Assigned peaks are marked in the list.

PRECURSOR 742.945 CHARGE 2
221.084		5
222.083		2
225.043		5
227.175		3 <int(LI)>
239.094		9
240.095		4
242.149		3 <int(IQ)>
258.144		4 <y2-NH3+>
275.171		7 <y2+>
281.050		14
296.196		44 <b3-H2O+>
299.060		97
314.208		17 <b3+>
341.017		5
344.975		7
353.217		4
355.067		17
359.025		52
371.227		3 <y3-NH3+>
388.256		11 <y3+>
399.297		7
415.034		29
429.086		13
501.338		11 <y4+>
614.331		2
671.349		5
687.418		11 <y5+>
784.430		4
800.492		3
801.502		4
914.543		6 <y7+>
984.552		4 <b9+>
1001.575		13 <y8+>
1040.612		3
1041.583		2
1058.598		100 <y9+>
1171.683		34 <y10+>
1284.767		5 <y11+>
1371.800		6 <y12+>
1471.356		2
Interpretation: ISLIGSNLWIIQK
ID confidence: near certain
Mods: none; Chemical formula: C70H117N17O18; Share of listed intensity explained: 49%; Bonds covered: 10 of 12; Taxon: Flavobacterium johnsoniae; Order not shown by the fragments: N7-L8, Q12-K13

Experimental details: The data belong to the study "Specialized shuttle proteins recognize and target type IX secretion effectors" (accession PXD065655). The sample comes from Flavobacterium johnsoniae. Cells cross-linked with DSSO, lysed in DDM, anti-GFP agarose pull-down, short SDS-PAGE stacking, in-gel trypsin digest; nanoLC C18 50 cm, Q Exactive Plus, data-dependent top-10 HCD, label-free quantification. Conditions of this sample: strain: CJ1827 (streptomycin-resistant derivative of ATCC 17061); material: cell lysate; medium: Casitone Yeast Extract (CYE); extract: anti-GFP co-immunoprecipitation after DSSO cross-linking. Proteolysis was carried out with trypsin. Measurements were performed with Q Exactive Plus as the instrument. Note that fragments of known charge are reported as if singly charged.